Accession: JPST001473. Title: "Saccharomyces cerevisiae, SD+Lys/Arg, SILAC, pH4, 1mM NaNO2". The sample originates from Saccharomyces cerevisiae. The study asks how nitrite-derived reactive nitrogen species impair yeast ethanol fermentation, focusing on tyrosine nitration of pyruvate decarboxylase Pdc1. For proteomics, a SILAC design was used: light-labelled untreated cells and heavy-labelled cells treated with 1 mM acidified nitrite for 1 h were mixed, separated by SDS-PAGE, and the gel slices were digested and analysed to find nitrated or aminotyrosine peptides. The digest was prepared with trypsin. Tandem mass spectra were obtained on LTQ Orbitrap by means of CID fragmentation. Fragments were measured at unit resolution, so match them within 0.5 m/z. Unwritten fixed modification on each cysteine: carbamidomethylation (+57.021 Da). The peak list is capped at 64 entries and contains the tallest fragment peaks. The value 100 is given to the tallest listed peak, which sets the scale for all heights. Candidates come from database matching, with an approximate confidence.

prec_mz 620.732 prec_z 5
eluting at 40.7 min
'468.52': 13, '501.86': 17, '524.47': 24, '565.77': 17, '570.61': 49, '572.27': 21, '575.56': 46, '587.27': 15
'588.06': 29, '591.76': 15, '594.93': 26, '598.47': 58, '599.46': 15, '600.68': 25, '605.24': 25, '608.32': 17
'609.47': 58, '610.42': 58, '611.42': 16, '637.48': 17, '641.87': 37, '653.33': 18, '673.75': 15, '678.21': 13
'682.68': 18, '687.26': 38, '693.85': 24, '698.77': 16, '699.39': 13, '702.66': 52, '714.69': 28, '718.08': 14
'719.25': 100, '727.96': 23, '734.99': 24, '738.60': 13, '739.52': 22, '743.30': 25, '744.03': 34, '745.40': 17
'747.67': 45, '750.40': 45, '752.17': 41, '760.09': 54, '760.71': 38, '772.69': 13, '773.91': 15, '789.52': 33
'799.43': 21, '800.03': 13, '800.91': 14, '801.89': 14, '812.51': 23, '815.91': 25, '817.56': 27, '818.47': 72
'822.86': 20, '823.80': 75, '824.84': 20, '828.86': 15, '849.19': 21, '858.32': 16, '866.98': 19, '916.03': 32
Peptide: INKYESSPSHIELVVTEKEEAVAKAAEK 90%
Modifications: none
Formula: C136H223N35O47
Theoretical neutral mass: 3098.6136 Da
Intensity explained: 5%
Backbone bonds with an ion: 2 of 27
Precursor neutral mass: 3098.624 Da
Order not fixed by the main ion series: I1-E12, L13-V14, V15-K28
Labelled peaks: y14++ (752.17); y16++ +LV (858.32); b14++ (799.43); b15++ or y16-H2O++ (849.19)